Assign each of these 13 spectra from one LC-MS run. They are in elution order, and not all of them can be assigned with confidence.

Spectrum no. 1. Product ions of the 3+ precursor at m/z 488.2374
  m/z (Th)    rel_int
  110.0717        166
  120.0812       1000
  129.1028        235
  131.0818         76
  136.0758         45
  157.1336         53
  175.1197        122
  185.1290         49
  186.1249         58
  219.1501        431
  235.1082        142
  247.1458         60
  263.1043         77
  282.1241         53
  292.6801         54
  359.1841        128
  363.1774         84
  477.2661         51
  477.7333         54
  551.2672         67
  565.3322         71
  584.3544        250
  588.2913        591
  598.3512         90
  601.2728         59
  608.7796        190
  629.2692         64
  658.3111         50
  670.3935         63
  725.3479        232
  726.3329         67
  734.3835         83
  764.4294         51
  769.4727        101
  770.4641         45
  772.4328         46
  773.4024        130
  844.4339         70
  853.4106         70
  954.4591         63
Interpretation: FVDFTQHPNW(+15.99)R
P(correct): 70%
Other possibilities: FVDFTQHP(+15.99)NWR - 5%; another sequence or form - 25%
Annotated peaks for the first candidate: immonium F at 120.0812, y4 at 588.2913, a2 at 219.1501, y5 at 725.3479, y9 2+ at 608.7796, immonium H at 110.0717, DF-CO internal at 235.1082, y2-H2O at 359.1841, y1 at 175.1197, y5 2+ at 363.1774, DF internal at 263.1043, y6 at 853.4106, y8 2+ at 551.2672, y7 at 954.4591, b2 at 247.1458, y7 2+ at 477.7333, y10 2+ at 658.3111

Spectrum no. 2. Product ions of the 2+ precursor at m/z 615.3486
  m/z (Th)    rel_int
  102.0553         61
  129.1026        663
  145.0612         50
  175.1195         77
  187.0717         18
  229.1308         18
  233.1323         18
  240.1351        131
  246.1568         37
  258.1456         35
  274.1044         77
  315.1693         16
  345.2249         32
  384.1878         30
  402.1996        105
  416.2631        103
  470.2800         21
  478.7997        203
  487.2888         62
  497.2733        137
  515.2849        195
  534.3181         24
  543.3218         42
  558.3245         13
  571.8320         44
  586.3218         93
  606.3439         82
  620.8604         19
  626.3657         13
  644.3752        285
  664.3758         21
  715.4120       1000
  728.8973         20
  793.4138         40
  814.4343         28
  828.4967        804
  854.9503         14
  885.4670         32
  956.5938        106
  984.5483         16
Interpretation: SGEKLAEVAVAR
P(correct): 99%
Bonds covered: 10 of 11 | Specificity: one end was not made by the enzyme
Annotated peaks: y7 at 715.4120, y8 at 828.4967, y6 at 644.3752, y9 2+ at 478.7997, b5 at 515.2849, b5-H2O at 497.2733, EK-H2O internal at 240.1351, y9 at 956.5938, b4 at 402.1996, y4 at 416.2631, b6 at 586.3218, prec-H2O 2+ at 606.3439, b3 at 274.1044, y1 at 175.1195, a5 at 487.2888, immonium E at 102.0553, b2 at 145.0612, y11 2+ at 571.8320, y10 2+ at 543.3218, y2 at 246.1568, EK internal at 258.1456, y3 at 345.2249, b9 at 885.4670, b4-H2O at 384.1878, b8 at 814.4343, y10-H2O 2+ at 534.3181, y2-NH3 at 229.1308, GE internal at 187.0717, GEK internal at 315.1693, b10 at 984.5483, a6 at 558.3245, y6-H2O at 626.3657

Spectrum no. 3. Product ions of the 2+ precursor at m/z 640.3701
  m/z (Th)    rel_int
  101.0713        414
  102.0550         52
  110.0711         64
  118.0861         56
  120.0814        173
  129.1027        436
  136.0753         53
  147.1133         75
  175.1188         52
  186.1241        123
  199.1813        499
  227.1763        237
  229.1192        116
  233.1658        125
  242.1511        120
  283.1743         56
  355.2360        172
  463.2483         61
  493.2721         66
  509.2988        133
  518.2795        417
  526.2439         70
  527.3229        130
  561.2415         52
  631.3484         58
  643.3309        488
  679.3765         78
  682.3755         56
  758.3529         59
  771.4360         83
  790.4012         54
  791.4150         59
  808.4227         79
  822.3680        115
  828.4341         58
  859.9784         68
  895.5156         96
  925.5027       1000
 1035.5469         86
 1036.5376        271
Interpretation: IIQPGKPGLEEV
P(correct): 99%
Bonds covered: 6 of 11 | Protein match: Murein DD-endopeptidase MepM and murein hydrolase activator NlpD, contain LysM domain (SAMN02745219_00866, A0A1M6D919) | Specificity: one end was not made by the enzyme
Annotated peaks: y9 at 925.5027, a2 at 199.1813, y6 at 643.3309, y10-H2O 2+ at 518.2795, immonium Q at 101.0713, y10-NH3 at 1036.5376, b2 at 227.1763, b3 at 355.2360, b5 at 509.2988, GK internal at 186.1241, IQ internal at 242.1511, y2-H2O at 229.1192, y10-H2O at 1035.5469, y7 at 771.4360, y9 2+ at 463.2483, y8 at 828.4341, y1 at 118.0861, PGK internal at 283.1743, immonium E at 102.0550

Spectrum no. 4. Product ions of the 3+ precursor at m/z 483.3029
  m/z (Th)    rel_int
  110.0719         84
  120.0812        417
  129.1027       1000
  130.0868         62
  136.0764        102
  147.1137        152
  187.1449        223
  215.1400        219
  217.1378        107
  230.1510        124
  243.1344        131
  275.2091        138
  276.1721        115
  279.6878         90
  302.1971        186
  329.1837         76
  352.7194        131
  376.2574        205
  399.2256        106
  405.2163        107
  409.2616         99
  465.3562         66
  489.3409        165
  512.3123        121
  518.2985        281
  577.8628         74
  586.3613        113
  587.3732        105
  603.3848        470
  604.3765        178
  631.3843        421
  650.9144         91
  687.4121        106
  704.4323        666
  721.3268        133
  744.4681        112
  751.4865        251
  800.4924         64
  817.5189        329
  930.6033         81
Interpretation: FKELILTNLSK(+14.02)K
P(correct): 65%
Other possibilities: another sequence or form - 35%
Annotated peaks: y1-H2O at 129.1027, y6 at 704.4323, y5 at 603.3848, b5 at 631.3843, immonium F at 120.0812, y7 at 817.5189, b4 at 518.2985, LT-CO internal at 187.1449, LT internal at 215.1400, y3 at 376.2574, y5 2+ at 302.1971, y4 at 489.3409, y1 at 147.1137, y6 2+ at 352.7194, EL internal at 243.1344, SK(+14.02) internal at 230.1510, b2 at 276.1721, y5-NH3 at 586.3613, b6 at 744.4681, b3 at 405.2163, y6-NH3 at 687.4121, y7 2+ at 409.2616, y11 2+ at 650.9144, y8 at 930.6033, LTN internal at 329.1837, y10-H2O 2+ at 577.8628, y7-NH3 at 800.4924, y1-NH3 at 130.0868

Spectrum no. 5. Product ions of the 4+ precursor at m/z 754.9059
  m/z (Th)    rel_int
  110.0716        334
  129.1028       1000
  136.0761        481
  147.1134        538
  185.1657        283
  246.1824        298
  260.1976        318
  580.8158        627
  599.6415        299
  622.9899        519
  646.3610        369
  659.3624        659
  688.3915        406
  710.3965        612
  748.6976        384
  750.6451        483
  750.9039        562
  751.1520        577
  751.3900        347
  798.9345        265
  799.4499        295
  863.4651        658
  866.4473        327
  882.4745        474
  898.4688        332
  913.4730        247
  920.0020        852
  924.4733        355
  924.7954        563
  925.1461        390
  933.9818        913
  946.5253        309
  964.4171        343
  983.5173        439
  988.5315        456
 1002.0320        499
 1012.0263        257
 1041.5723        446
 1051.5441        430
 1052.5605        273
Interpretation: QVGE(+14.02)E(+14.02)TIQKHLELIENPAVREETVAR
P(correct): 15%
Other possibilities: QVGE(+14.02)ETIQK(+14.02)HLELIENPAVREETVAR - 10%; QVGEE(+14.02)TIQK(+14.02)HLELIENPAVREETVAR - 10%; another sequence or form - 65%
Annotated peaks for the first candidate: y16 2+ at 920.0020, y17 3+ at 659.3624, y15 2+ at 863.4651, b10-H2O 2+ at 580.8158, prec-NH3 4+ at 750.6451, y17 2+ at 988.5315, b9 at 1041.5723, b11 2+ at 646.3610, b24 3+ at 924.4733, immonium H at 110.0716, y18 2+ at 1052.5605, y14 2+ at 798.9345, b8 at 913.4730

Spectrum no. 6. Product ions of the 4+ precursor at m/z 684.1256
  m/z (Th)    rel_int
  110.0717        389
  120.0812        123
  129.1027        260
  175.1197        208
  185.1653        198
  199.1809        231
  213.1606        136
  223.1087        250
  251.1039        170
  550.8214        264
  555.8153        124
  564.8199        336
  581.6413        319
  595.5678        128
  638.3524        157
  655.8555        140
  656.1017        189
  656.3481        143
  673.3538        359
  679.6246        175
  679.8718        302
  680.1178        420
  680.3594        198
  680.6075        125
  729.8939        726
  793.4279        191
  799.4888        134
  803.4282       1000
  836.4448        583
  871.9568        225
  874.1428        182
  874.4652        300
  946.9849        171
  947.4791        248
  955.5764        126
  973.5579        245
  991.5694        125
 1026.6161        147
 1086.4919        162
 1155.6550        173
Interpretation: no reliable match

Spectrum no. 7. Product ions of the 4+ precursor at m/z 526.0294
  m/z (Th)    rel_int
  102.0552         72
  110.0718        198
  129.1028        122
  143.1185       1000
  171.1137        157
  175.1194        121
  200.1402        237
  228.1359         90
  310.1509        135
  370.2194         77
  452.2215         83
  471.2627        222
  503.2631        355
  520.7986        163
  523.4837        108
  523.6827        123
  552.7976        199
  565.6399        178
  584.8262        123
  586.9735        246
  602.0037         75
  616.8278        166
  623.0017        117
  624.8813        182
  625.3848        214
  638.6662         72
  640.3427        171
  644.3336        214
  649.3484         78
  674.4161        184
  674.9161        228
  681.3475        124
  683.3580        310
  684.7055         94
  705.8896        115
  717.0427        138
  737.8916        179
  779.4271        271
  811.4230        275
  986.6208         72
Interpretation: GIATHFLEQVGD(+14.02)REM(+15.99)LVR
P(correct): 50%
Other possibilities: GIATHFLEQVGDR(+14.02)EM(+15.99)LVR - 20%; GIATHFLEQVGDRE(+14.02)M(+15.99)LVR - 20%
Protein match: Phosphoribosylaminoimidazole-succinocarboxamide synthase (purC, A0A1M6IVI9)
Annotated peaks for the first candidate: a2 at 143.1185, y8 2+ at 503.2631, y13 2+ at 811.4230, y13-CH4SO 2+ at 779.4271, y14 3+ at 586.9735, QV-CO internal at 200.1402, y8-CH4SO 2+ at 471.2627, y16 3+ at 644.3336, y9 2+ at 552.7976, immonium H at 110.0718, y12 2+ at 737.8916, y10 2+ at 616.8278, y9-CH4SO 2+ at 520.7986, b2 at 171.1137, ATH internal at 310.1509, y11 2+ at 681.3475, y10-CH4SO 2+ at 584.8262, y1 at 175.1194, y12-CH4SO 2+ at 705.8896, QV internal at 228.1359, y11-CH4SO 2+ at 649.3484, immonium E at 102.0552

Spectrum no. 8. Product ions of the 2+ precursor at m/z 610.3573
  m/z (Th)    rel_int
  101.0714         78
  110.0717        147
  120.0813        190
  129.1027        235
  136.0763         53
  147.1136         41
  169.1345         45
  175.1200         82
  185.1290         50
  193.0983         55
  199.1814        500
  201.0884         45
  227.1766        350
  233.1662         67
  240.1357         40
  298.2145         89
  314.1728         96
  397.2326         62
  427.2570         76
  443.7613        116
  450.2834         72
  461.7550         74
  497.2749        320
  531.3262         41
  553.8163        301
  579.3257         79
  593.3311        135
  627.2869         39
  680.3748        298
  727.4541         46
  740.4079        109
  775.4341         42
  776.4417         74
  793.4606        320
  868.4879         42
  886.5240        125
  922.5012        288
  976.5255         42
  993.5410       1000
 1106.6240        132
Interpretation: ILAELTEKFR
P(correct): 99%
Bonds covered: 8 of 9 | Protein match: Large ribosomal subunit protein uL10 (rplJ, A0A1M6LZF4) | Specificity: one end was not made by the enzyme
Annotated peaks: y8 at 993.5410, a2 at 199.1814, b2 at 227.1766, y8 2+ at 497.2749, y6 at 793.4606, y9 2+ at 553.8163, y5 at 680.3748, y7 at 922.5012, immonium F at 120.0813, y9 at 1106.6240, LAE internal at 314.1728, b3 at 298.2145, y1 at 175.1200, y4 at 579.3257, b4 at 427.2570, y7 2+ at 461.7550, y3 at 450.2834, y6 2+ at 397.2326, LA internal at 185.1290, AE internal at 201.0884

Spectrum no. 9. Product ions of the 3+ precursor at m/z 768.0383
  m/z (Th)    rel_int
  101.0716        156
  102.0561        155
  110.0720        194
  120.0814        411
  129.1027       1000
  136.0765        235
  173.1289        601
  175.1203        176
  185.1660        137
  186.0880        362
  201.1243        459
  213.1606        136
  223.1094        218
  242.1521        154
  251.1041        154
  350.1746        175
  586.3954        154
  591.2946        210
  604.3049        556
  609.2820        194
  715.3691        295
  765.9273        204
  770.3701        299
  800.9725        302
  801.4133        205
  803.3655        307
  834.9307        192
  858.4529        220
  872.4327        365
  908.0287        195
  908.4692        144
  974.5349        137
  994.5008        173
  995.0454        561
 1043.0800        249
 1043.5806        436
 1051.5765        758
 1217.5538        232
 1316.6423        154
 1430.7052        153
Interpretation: VDQDEWVLVDTEAGVEHFGR via the M+1 peak
P(correct): 85%
Other possibilities: another sequence or form - 15%
Bonds covered: 6 of 19
Annotated peaks: immonium F at 120.0814, y8 at 872.4327, y13 2+ at 715.3691, y11 at 1217.5538, y7 at 801.4133, immonium H at 110.0720, y11 2+ at 609.2820, y1 at 175.1203, immonium Q at 101.0716, immonium E at 102.0561, y12 at 1316.6423

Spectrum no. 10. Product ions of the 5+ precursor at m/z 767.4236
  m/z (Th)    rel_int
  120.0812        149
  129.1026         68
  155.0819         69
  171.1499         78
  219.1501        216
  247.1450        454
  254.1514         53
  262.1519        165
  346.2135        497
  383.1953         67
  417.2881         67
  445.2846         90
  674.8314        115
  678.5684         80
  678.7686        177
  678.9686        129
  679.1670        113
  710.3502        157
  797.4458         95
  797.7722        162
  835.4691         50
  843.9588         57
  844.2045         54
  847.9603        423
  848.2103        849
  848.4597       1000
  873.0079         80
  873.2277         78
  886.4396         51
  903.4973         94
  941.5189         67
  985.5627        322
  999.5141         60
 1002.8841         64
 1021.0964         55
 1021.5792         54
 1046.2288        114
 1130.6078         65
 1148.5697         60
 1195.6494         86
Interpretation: FVVVPGVEGELGFLPDHAPLVSALKIGVM(+15.99)KVQED(+14.02)GR
P(correct): 20%
Other possibilities: FVVVPGVEGELGFLPDHAPLVSALKIGVM(+15.99)KVQE(+14.02)DGR - 10%; FVVVPGVEGELGFLPDHAPLVSALKIGVM(+15.99)K(+14.02)VQEDGR - 5%; another sequence or form - 65%
Annotated peaks for the first candidate: b3 at 346.2135, b2 at 247.1450, y18 2+ at 985.5627, a2 at 219.1501, immonium F at 120.0812, y22 3+ at 797.4458, b4 at 445.2846, y22 2+ at 1195.6494, PGVE internal at 383.1953, a4 at 417.2881, b22 2+ at 1130.6078, y28 3+ at 1002.8841, y10 at 1148.5697, y19 2+ at 1021.0964, VPG internal at 254.1514

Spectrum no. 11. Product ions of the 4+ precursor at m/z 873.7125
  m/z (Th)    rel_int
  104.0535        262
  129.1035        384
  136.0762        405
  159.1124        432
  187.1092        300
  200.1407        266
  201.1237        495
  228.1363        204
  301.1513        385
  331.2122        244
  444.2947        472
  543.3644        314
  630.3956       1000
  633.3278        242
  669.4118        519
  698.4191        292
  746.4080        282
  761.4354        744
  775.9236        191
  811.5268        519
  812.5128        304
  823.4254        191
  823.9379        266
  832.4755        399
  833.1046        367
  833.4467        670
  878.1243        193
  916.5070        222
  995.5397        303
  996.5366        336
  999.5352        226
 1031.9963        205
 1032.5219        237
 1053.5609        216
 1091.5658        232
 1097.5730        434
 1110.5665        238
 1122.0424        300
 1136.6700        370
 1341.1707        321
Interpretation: PPTLGKVISININEEM(+15.99)KHSYLDYAMSVIVGR via the M+1 peak
P(correct): 25%
Other possibilities: P(+15.99)PTLGKVISININEEMKHSYLDYAMSVIVGR via the M+1 peak - 25%; PP(+15.99)TLGKVISININEEMKHSYLDYAMSVIVGR via the M+1 peak - 25%; another sequence or form - 25%
Annotated peaks for the first candidate: y6 at 630.3956, y7 at 761.4354, y4 at 444.2947, immonium Y at 136.0762, y8 at 832.4755, y9 iso1 at 996.5366, y5 at 543.3644, y9 at 995.5397, immonium M at 104.0535, y3 at 331.2122, y10 at 1110.5665

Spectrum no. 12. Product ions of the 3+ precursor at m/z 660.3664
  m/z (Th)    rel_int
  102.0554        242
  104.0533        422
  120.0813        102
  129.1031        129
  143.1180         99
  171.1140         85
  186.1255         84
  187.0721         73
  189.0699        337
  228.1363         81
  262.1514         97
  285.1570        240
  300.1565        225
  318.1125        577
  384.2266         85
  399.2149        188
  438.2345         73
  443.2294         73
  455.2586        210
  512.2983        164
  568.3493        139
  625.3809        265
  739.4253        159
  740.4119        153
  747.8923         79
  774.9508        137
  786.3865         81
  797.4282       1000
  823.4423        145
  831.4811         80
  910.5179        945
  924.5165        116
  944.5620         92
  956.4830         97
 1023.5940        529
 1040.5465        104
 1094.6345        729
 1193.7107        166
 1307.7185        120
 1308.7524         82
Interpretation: MGQ(+0.98)LAGLNVAIIGDILHSR
P(correct): 99%
Bonds covered: 16 of 18 | Protein match: Aspartate carbamoyltransferase (pyrB, A0A1M6BSZ0)
Annotated peaks: y7 at 797.4282, y8 at 910.5179, y10 at 1094.6345, b3 at 318.1125, y9 at 1023.5940, immonium M at 104.0533, b2 at 189.0699, y5 at 625.3809, GLN internal at 285.1570, GQ(+0.98)L internal at 300.1565, y3 at 399.2149, y11 at 1193.7107, y4 at 512.2983, y14 2+ at 739.4253, y6 at 740.4119, y15 2+ at 774.9508, y12 at 1307.7185, y18 2+ at 924.5165, GL-CO internal at 143.1180, b10 at 956.4830, y2 at 262.1514, GL internal at 171.1140, GLNV internal at 384.2266, LN internal at 228.1363, b8 at 786.3865, y16 2+ at 831.4811, GQ(+0.98) internal at 187.0721

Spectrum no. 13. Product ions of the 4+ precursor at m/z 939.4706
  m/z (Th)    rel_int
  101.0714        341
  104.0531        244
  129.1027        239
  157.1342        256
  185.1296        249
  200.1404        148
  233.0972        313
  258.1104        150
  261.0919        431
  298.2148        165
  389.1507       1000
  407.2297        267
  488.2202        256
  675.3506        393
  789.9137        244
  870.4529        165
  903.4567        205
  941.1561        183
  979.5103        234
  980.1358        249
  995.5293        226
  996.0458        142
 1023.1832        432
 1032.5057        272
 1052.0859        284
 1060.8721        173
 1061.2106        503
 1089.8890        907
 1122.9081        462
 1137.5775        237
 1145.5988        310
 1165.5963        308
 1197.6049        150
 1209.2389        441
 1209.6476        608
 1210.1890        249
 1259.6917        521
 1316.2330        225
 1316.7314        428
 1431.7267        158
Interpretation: MEQVSIMDYDRIPQIIAEFAEKLEEVGPNPYK via the M+2 peak
P(correct): 45%
Other possibilities: MEQVSIMDYDRIPQ(+0.98)IIAEFAEKLEEVGPNPYK via the M+1 peak - 45%
Protein match: Hydrogenase iron-sulfur subunit (GFC01_09860, A0A6N7IR94)
Annotated peaks for the first candidate: b3 at 389.1507, b2 at 261.0919, y6 at 675.3506, immonium Q at 101.0714, a2 at 233.0972, y10 at 1145.5988, y9 at 1032.5057, y3 at 407.2297, b4 at 488.2202, immonium M at 104.0531, y1-H2O at 129.1027, y8 at 903.4567, IIA internal at 298.2148

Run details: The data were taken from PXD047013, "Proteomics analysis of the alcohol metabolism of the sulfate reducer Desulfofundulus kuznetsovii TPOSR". Source species: Desulfofundulus sp. TPOSR. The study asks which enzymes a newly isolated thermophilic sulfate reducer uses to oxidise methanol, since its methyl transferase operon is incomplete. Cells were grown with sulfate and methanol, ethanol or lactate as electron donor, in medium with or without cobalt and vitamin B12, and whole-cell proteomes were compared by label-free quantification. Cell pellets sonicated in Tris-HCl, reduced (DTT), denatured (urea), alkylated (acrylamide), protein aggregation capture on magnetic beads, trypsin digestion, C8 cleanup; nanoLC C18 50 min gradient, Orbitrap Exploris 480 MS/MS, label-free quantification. Conditions of this sample: strain: TPOSR (DSM 110707); genome: GCF_011393055.1; material: cells; treatment: lactate (20 mM) as electron donor; time: mid-exponential phase. The digestion used trypsin. Spectra were acquired by HCD fragmentation; the instrument was Orbitrap Exploris 480.